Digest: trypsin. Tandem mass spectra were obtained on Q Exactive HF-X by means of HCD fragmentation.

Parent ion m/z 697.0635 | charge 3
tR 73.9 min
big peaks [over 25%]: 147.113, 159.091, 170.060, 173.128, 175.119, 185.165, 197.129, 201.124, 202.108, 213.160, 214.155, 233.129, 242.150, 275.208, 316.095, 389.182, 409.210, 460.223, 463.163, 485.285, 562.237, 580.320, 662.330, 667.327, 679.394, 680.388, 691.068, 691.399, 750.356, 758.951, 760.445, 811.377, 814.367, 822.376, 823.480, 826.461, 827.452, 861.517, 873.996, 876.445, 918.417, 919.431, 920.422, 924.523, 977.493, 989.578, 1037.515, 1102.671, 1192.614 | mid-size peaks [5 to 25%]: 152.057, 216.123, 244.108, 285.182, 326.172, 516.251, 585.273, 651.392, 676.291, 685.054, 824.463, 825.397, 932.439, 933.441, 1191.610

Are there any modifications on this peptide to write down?
No modification to report.

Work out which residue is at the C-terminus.
Lysine, K.

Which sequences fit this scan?
QLTTEAETILKTAISDVKK
Certainty: confident, 99%

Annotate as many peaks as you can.
y1: 147.113
a2: 214.155
b2: 242.150
y2: 275.208
b3-NH3: 326.172
precursor-H2O(3+): 691.068
precursor-H2O(3+)+i: 691.399
y14(2+): 758.951
y15(2+): 823.480
y16(2+): 873.996
y17(2+): 924.523
y10: 1102.671

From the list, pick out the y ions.
y1, y2, y10, y14, y15, y16 and y17.